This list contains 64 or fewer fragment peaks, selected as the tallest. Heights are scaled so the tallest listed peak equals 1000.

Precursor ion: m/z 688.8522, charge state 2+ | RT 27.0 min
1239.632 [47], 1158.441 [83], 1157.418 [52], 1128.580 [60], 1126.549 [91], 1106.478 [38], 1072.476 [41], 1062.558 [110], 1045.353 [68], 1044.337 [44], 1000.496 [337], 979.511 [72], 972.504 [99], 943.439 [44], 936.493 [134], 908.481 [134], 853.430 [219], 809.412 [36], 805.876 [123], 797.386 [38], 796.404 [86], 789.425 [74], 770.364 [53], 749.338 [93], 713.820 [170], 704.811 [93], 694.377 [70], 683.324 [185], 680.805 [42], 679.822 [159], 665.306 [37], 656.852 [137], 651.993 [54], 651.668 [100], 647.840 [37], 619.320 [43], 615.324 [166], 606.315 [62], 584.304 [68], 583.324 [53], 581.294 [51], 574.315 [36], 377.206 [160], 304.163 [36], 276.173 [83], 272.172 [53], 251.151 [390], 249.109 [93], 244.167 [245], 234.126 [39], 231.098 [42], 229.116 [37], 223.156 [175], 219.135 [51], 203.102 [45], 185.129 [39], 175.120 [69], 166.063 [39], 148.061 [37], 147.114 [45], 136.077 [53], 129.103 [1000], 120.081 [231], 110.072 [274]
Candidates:
1. HLM(+15.99)GIDLGFKTE, 99%
Modified residues: oxidation on M3 | Theoretical neutral mass: 1375.6806 Da | Precursor error: +6.7 ppm | Explained intensity: 52% | Bond coverage: 10 of 11 | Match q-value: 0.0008 | Source protein: Homocitrate synthase NifV (SAMN02745219_02409, A0A1M6IT90) | Protein positions: 255-266 | Termini: one end was not made by the enzyme | Order not fixed by the main ion series: G4-I5
Peak labels:
imm(H) 110.072
imm(F) 120.081
y1 148.061
a2 223.156
y2-H2O 231.098
y2 249.109
b2 251.151
int FK 276.173
y3 377.206
y5 581.294
b11-H2O²⁺ 606.315
b11²⁺ 615.324
b6-CH4SO 619.320
precursor-CH4SO²⁺ 656.852
b6-H2O 665.306
b6 683.324
y6 694.377
b8-CH4SO 789.425
b7 796.404
y7 809.412
b8 853.430
b9-CH4SO 936.493
a9 972.504
y9 979.511
b9 1000.496
y10-CH4SO 1062.558
y10 1126.549
b10 1128.580
y11 1239.632

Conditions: The sample material stems from Desulfofundulus sp. TPOSR. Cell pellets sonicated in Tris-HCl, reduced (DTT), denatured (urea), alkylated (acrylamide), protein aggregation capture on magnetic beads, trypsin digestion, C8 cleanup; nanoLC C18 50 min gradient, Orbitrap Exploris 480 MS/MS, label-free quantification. Sample conditions: strain: TPOSR (DSM 110707); genome: GCF_011393055.1; material: cells; treatment: methanol (20 mM) as electron donor; time: mid-exponential phase. Proteins were digested with trypsin. Note that the data were acquired on Orbitrap Exploris 480 with HCD fragmentation.